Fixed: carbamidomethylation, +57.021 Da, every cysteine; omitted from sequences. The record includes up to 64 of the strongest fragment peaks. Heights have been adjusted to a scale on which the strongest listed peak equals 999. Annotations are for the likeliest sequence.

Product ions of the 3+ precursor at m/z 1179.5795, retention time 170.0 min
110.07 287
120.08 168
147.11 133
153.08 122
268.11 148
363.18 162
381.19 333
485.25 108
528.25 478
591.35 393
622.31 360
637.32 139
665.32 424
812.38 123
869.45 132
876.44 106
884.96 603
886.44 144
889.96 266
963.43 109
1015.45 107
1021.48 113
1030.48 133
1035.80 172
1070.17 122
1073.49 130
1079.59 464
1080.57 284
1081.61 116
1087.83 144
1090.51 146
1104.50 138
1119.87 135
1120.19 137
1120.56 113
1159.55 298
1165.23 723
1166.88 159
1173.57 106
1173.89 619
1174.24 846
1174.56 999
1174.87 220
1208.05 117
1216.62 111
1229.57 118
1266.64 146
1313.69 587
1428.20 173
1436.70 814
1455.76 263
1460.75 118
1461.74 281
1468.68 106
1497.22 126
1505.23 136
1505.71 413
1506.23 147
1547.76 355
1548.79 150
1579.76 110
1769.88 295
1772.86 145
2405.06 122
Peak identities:
147.11  y1
591.35  y5
869.45  y7
1079.59  y9
1313.69  y11
1460.75  y12
886.44  y15²⁺
1436.70  y25²⁺
1505.23  y26²⁺
268.11  b2
381.19  b3
528.25  b4
665.32  b5
1229.57  b21²⁺
1428.20  y25-NH3²⁺
363.18  b3-H2O
1030.48  b18-NH3²⁺
153.08  a1
637.32  a5
1173.57  parent-H2O³⁺
1173.89  parent-NH3³⁺
485.25  int SLFH
110.07  immonium H
120.08  immonium F
Candidate: (carb)-HSLFHPEDTGQVFQVSHSFPHPLYDMSLLK
Est. probability: 0.90
Mods: carbamylation on the N-terminus; Molecular formula: C162H234N42O46S; Monoisotopic mass: 3535.6983 Da; Precursor error: +5.2 ppm; Share of listed intensity explained: 40%; Protein match: Prostate-specific antigen (KLK3, P07288); Location: 78-107; Taxon: Homo sapiens; Measured neutral mass: 3535.717 Da; Residues the ladder does not order: H1-S2, P6-V15, S16-S18, P20-H21, P22-L23, Y24-D25, M26-L29

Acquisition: Organism of origin: Homo sapiens. Experimental condition: material: FFPE prostate tissue; extract: whole cell protein extract; method: super-SILAC spike-in, SAX fractionation, Q Exactive. Enzymatic digestion was performed using trypsin. The fragmentation method was HCD.